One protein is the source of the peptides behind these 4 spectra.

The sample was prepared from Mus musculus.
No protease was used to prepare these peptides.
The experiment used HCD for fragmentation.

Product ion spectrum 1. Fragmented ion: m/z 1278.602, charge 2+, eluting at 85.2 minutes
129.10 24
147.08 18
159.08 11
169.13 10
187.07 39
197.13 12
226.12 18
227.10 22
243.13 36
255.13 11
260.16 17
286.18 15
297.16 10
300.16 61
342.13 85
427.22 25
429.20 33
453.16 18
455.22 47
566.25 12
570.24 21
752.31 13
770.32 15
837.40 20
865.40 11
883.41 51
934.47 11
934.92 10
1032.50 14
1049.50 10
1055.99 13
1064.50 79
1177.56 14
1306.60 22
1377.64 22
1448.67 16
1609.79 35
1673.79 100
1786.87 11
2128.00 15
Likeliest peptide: DALEPEDLPQAAEQDEM(ox)RLELQ (almost certain, 99%)
Assignments: 147.08 [y(1)], 159.08 [a(2)], 187.07 [b(2)], 226.12 [internal PQ], 227.10 [internal EP], 243.13 [y(2)-NH3], 260.16 [y(2)], 297.16 [internal PQA], 300.16 [b(3)], 342.13 [internal PED], 429.20 [b(4)], 455.22 [internal PEDL], 752.31 [b(7)-H2O], 770.32 [b(7)], 837.40 [y(14)++], 865.40 [b(8)-H2O], 883.41 [b(8)], 934.47 [y(7)], 1032.50 [y(18)-CH4SO++], 1049.50 [y(8)], 1055.99 [y(18)-NH3++], 1064.50 [y(18)++], 1177.56 [y(9)], 1306.60 [y(10)], 1377.64 [y(11)], 1448.67 [y(12)], 1609.79 [y(14)-CH4SO], 1673.79 [y(14)], 1786.87 [y(15)], 2128.00 [y(18)]

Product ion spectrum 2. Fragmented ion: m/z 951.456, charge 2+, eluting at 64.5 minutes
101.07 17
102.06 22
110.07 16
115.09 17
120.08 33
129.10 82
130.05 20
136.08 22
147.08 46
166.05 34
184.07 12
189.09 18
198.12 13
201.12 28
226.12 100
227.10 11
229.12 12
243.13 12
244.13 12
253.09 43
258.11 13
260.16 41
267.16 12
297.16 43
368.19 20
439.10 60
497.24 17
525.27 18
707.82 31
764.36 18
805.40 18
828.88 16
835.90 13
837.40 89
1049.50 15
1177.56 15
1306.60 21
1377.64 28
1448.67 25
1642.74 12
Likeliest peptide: DLPQAAEQDEM(ox)RLELQ (almost certain, 99%)
Assignments: 101.07 [imm(Q)], 102.06 [imm(E)], 130.05 [y(1)-NH3], 147.08 [y(1)], 201.12 [a(2)], 229.12 [b(2)], 243.13 [y(2)-NH3], 260.16 [y(2)], 297.16 [internal PQA], 368.19 [internal PQAA], 497.24 [internal PQAAE], 525.27 [b(5)], 805.40 [y(14)-CH4SO++], 828.88 [y(14)-NH3++], 837.40 [y(14)++], 1049.50 [y(8)], 1177.56 [y(9)], 1306.60 [y(10)], 1377.64 [y(11)], 1448.67 [y(12)], 1642.74 [b(14)]

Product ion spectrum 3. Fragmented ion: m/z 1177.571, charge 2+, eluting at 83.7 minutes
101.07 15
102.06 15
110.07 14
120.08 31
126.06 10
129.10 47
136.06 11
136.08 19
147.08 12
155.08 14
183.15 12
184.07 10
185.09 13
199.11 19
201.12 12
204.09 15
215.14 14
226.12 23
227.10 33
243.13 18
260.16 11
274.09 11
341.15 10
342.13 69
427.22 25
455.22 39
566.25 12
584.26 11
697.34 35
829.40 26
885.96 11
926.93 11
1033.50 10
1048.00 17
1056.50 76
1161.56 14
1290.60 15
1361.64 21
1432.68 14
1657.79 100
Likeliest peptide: LEPEDLPQAAEQDEMRLELQ (almost certain, 99%)
Assignments: 101.07 [imm(Q)], 102.06 [imm(E)], 147.08 [y(1)], 199.11 [internal EP-CO], 215.14 [a(2)], 226.12 [internal PQ], 227.10 [internal EP], 243.13 [b(2)], 260.16 [y(2)], 342.13 [internal PED], 455.22 [internal PEDL], 566.25 [b(5)-H2O], 584.26 [b(5)], 697.34 [b(6)], 829.40 [y(14)++], 926.93 [b(16)++], 1033.50 [y(8)], 1048.00 [b(18)++], 1056.50 [y(18)++], 1161.56 [y(9)], 1290.60 [y(10)], 1361.64 [y(11)], 1432.68 [y(12)], 1657.79 [y(14)]

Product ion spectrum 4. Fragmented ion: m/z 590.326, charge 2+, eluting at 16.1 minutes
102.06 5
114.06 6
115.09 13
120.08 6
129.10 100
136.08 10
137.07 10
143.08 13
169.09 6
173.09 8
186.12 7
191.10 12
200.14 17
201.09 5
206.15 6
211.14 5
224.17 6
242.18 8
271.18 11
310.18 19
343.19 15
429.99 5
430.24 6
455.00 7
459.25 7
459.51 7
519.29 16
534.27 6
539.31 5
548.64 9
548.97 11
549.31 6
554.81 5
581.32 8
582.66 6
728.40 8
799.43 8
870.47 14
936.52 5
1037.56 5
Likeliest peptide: AATGKQELAKY (almost certain, 99%)
Assignments: 102.06 [imm(E)], 115.09 [a(2)], 136.08 [imm(Y)], 143.08 [b(2)], 310.18 [y(2)], 519.29 [y(9)++], 554.81 [y(10)++], 581.32 [parent-H2O++], 799.43 [b(8)], 870.47 [b(9)], 936.52 [y(8)], 1037.56 [y(9)]

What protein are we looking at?
Somatostatin (Sst, P60041).

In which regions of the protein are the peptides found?
AATGKQELAKY (41-51), DALEPEDLPQAAEQDEMRLELQ (66-87), LEPEDLPQAAEQDEMRLELQ (68-87), DLPQAAEQDEMRLELQ (72-87).

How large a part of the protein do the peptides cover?
A total of 33 of 116 residues (28%).